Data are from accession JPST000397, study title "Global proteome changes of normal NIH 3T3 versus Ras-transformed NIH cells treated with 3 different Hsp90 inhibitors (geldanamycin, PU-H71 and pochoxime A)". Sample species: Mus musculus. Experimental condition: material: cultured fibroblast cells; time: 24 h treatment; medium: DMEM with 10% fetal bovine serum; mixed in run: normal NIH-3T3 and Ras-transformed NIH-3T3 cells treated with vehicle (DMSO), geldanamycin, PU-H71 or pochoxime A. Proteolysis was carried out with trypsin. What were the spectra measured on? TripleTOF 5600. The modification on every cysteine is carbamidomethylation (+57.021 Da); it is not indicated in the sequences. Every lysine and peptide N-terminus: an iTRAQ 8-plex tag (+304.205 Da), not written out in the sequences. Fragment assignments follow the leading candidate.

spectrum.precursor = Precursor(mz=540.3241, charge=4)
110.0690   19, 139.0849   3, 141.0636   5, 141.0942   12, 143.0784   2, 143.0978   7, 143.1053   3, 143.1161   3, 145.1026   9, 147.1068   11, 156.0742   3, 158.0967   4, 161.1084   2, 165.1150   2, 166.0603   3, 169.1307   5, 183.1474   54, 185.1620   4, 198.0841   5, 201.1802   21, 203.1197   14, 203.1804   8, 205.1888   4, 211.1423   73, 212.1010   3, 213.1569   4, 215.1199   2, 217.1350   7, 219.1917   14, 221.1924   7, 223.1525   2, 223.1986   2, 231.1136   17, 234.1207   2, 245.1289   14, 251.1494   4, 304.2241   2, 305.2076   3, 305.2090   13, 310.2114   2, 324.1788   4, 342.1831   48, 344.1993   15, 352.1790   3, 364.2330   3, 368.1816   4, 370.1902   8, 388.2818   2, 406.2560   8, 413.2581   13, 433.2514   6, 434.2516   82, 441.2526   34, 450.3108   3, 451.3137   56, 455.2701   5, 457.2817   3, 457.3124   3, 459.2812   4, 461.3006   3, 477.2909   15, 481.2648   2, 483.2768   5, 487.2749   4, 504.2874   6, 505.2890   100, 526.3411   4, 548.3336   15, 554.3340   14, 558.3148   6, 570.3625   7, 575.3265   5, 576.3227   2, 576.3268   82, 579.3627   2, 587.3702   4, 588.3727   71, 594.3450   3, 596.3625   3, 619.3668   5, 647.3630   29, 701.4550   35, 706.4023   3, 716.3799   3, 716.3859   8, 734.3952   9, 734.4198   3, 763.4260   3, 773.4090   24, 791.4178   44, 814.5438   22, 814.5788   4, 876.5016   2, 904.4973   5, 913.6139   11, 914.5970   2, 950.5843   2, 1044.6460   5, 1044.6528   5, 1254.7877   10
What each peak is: 451.31: y1, 588.37: y2, 701.46: y3, 814.54: y4, 913.61: y5, 457.31: y5++, 305.21: y5+++, 1044.65: y6, 579.36: y7++, 1254.79: y8, 434.25: b1, 505.29: b2, 576.33: b3, 647.36: b4, 734.40: b5, 791.42: b6, 904.50: b7, 570.36: y2-H2O, 487.27: b2-H2O, 558.31: b3-H2O, 716.39: b5-H2O, 773.41: b6-H2O, 406.26: a1, 477.29: a2, 548.33: a3, 619.37: a4, 706.40: a5, 763.43: a6, 876.50: a7, 183.15: int. LP-CO, 185.16: int. VI-CO, 203.12: int. MV-CO, 211.14: int. LP, 213.16: int. VI, 217.14: int. LM-CO, 223.15: int. IH-CO, 231.11: int. MV, 245.13: int. LM, 251.15: int. IH, 342.18: int. PLM, 344.20: int. LMV, 364.23: int. IIH, 441.25: int. PLMV, 455.27: int. LPLM, 457.28: int. LMVI, 554.33: int. PLMVI, 110.07: immonium H
Candidate: EAAASGLPLMVIIHK
Estimated confidence: firm, 99%
Modifications: only the fixed ones
Molecular formula: C84[13C]14H168N24[15N]2O25S
Precursor mass error: -6.1 ppm
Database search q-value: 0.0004
From protein: Thioredoxin domain-containing protein 12 (Txndc12, Q9CQU0)
Neutral mass: 2157.267 Da